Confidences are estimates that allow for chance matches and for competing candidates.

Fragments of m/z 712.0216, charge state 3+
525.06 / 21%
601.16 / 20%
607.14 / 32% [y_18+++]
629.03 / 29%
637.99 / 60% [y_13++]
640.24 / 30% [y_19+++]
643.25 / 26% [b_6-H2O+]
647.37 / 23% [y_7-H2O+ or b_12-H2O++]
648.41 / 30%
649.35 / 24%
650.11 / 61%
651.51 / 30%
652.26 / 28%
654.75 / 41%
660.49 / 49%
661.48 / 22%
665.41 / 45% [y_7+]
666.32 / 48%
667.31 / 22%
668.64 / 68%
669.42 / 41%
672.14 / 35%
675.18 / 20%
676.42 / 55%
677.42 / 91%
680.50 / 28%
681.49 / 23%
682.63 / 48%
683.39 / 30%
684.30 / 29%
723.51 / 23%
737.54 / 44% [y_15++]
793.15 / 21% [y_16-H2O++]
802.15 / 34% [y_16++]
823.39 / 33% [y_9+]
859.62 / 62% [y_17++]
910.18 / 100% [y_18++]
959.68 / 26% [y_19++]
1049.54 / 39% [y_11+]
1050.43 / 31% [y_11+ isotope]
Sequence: ESVTDEAKPKPESASTAATSK
Confidence: good
Other contenders: none
Modified residues: none
Theoretical neutral mass: 2133.0437 Da
Error: -0.4 ppm
Cleavages seen: 9 of 20
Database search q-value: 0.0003
Order taken from the database: E1-S2, A7-K8, P9-K10, P11-E12, S13-A14, S15-K21

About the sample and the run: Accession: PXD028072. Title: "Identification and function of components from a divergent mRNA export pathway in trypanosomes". Sample from Trypanosoma cruzi Dm28c. The sample: strain: Dm28c; genotype: wild type. Digestion: trypsin. Spectra from LTQ Orbitrap XL ETD. Fragment m/z values are accurate only to about 0.5.